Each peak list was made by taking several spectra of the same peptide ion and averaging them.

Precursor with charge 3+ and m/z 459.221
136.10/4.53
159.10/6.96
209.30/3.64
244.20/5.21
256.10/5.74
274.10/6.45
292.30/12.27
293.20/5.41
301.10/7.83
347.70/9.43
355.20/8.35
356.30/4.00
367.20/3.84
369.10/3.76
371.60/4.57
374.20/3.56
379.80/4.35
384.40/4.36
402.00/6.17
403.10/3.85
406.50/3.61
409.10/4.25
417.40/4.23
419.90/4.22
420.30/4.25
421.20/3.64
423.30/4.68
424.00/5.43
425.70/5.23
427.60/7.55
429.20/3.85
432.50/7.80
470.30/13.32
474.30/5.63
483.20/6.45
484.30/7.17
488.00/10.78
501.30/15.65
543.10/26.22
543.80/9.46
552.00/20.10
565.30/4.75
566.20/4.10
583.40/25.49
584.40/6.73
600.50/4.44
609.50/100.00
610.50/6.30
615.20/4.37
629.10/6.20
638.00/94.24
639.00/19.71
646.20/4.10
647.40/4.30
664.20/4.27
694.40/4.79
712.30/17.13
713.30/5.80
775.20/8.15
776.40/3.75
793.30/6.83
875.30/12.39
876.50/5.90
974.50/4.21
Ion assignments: y_3 +AHK = 355.20, y_4 +D = 470.30, y_5 +I = 583.40, y_5^2+ = 292.30, y_6 +E = 712.30, y_7 +Y = 875.30, y_8 +V = 974.50, y_8^2+ = 488.00, y_9^2+ +Q = 552.00, y_10^2+ +D = 609.50, y_11^2+ +G = 638.00, b_2 +TG = 159.10, b_3 +D = 274.10, b_5 +QV = 501.30, b_6 +Y = 664.20, b_7 +E = 793.30, y_5-H2O = 565.30, y_6-H2O^2+ = 347.70, b_3-H2O = 256.10, b_5-H2O = 483.20, b_7-H2O = 775.20, y_9-H2O^2+ or y_9-NH3^2+ = 543.10, Y immonium = 136.10, y_5 M+1 = 584.40, y_6 M+1 = 713.30
Call: TGDQVYEIDAHK
How sure: 99%
Alternatives: none
Modified residues: none
Calculated mass: 1374.6416 Da
Share of listed intensity explained: 68%
Cleavages seen: 9 of 11
From protein: Uncharacterized WD repeat-containing protein C9G1.05 (SPAC9G1.05, O14301)
Order not fixed by the main ion series: A10-K12

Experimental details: Material from Schizosaccharomyces pombe was analysed. The technique used to fragment the peptides was CID. Fragment masses are of low resolution, good to about 0.5 m/z.